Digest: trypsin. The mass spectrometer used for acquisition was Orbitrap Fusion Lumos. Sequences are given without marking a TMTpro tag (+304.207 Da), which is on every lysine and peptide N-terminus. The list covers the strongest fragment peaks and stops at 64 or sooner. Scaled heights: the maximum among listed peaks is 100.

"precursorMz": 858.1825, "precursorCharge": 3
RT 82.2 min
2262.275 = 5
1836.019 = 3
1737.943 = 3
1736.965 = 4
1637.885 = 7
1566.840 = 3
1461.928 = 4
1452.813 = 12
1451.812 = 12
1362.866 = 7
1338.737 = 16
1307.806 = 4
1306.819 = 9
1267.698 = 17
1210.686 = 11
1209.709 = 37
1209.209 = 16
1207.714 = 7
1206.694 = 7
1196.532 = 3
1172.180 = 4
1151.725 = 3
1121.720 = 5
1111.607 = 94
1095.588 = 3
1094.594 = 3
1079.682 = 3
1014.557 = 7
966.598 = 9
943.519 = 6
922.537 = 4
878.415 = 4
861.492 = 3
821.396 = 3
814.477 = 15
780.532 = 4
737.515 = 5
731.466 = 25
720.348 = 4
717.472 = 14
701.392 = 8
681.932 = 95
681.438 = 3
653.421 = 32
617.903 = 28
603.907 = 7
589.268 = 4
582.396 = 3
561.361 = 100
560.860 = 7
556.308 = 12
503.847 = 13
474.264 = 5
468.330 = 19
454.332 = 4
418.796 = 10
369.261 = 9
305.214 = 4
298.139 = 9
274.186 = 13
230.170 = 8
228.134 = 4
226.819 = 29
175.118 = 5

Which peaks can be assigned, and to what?
y1 +R 175.118; y2 +V 274.186; y4 +AE 474.264; y6 +NI 701.392; y7 +I 814.477; y8 +Q(+0.98) 943.519; y9 +A 1014.557; y10 +P 1111.607; y10++ 556.308; y11 +V 1210.686; y12 +G 1267.698; y13 +A 1338.737; y14 +I 1451.812; y15 +D 1566.840; y16 +A 1637.885; y17 +V 1736.965; y18 +V 1836.019; b1 +K 737.515; b1++ 369.261; b2++ +V 418.796; b3++ +V 468.330; b4++ +A 503.847; b5 +D 1121.720; b5++ 561.361; b6++ +I 617.903; b7++ +A 653.421; b8 +G 1362.866; b8++ 681.932; b9 +V 1461.928; b9++ 731.466; internal IN 228.134; internal PAQ(+0.98) 298.139; cleaved tag 305.214; y14 isotope 1452.813

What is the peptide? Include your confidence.
KVVADIAGVPAQ(+0.98)INIAEVR
Match confidence: 0.99

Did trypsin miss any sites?
Yes; the enzyme missed 1, after K1.

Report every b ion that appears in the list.
b1, b2, b3, b4, b5, b6, b7, b8 and b9.

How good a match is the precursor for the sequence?
Taking 858.1821 as the calculated m/z, the error equals +0.4 ppm.

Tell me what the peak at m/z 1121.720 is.
m/z 1121.720: b5, the first 5 residues (KVVAD), charge 1+.